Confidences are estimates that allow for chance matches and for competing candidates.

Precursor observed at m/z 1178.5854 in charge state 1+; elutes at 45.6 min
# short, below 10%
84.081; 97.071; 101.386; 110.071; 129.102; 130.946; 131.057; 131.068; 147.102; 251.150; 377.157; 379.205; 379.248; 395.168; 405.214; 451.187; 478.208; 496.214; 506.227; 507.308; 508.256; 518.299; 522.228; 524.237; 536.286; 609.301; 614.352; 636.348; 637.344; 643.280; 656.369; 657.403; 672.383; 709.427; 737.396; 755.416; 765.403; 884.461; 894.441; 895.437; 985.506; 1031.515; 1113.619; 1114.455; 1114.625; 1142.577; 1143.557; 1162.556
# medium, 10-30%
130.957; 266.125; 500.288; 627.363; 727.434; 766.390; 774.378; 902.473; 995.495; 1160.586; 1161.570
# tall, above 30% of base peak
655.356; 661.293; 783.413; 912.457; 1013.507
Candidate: FEKIHQETF
Confidence: 99%
Modified residues: none; Calculated monoisotopic mass: 1177.5768 Da; Intensity explained: 73%; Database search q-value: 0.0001; Precursor neutral mass: 1177.578 Da; Order not fixed by the main ion series: none
Peak assignments:
immonium K-NH3: 84.08
immonium H: 110.07
IH internal: 251.15
HQ internal: 266.13
HQE-H2O internal: 377.16
HQE internal: 395.17
b3+: 405.21
HQET internal: 496.21
b4-H2O+: 500.29
y4-H2O+: 506.23
KIHQ internal: 507.31
b4+: 518.30
y4+: 524.24
a5+: 627.36
b5-H2O+: 637.34
y5-H2O+: 643.28
b5+: 655.36
y5+: 661.29
a6+: 755.42
b6-H2O+: 765.40
b6-NH3+: 766.39
y6+: 774.38
b6+: 783.41
y7-H2O+: 884.46
b7-H2O+: 894.44
b7-NH3+: 895.44
y7+: 902.47
b7+: 912.46
a8+: 985.51
b8-H2O+: 995.50
b8+: 1013.51
y8+: 1031.52

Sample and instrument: The sample originates from Homo sapiens. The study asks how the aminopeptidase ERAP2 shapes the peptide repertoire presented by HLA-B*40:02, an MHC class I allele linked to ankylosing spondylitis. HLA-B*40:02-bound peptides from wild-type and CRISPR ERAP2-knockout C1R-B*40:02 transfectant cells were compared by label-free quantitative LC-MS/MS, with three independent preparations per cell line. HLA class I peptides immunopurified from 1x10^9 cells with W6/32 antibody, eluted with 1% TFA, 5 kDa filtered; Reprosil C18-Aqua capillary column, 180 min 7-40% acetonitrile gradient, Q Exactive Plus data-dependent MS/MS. Experimental condition: strain: HMy2.C1R transfected with HLA-B*40:02; material: B lymphoblastoid cells; extract: HLA class I-bound peptides (W6/32 immunoaffinity, acid elution). Undigested sample; no protease applied. Peptides were fragmented with HCD.